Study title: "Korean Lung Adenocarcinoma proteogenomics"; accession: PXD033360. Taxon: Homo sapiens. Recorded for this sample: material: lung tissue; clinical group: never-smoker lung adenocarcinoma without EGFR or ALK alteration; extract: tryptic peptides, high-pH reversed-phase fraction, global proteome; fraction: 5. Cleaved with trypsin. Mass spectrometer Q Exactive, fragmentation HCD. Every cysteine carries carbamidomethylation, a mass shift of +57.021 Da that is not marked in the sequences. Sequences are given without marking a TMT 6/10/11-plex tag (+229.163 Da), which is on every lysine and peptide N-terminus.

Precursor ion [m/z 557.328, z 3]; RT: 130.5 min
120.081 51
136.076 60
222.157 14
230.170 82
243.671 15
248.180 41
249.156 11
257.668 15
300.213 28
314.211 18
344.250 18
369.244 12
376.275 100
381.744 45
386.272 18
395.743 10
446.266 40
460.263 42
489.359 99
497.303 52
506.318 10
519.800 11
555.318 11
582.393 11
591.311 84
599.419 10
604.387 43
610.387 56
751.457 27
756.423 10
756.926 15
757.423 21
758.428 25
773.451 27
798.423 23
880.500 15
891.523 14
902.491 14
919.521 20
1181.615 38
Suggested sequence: RQLYEFDIK [0.99]
Mods: only the fixed ones; Chemical formula: C72[13C]8H126N16[15N]2O20; Calculated monoisotopic mass: 1668.9605 Da; Matched intensity: 72%; Backbone bonds with an ion: 8 of 8; Protein: N-acetylglucosamine-6-sulfatase (GNS, P15586); Position in protein: 341-349; Residues the ladder does not order: none
Peak annotations:
ion	m/z
y1	376.275
y2	489.359
b7^2	591.311
cleaved tag	230.170
immonium Y	136.076
b3-NH3	610.387
b2-NH3	497.303
immonium F	120.081
y3	604.387
b5^2	460.263
b7	1181.615
y4	751.457
b4-NH3	773.451
b5	919.521
b1	386.272
b3^2	314.211
y5	880.500
b2^2	257.668
a5	891.523
b5-NH3	902.491
b2-NH3^2	249.156
a3	599.419
b4^2	395.743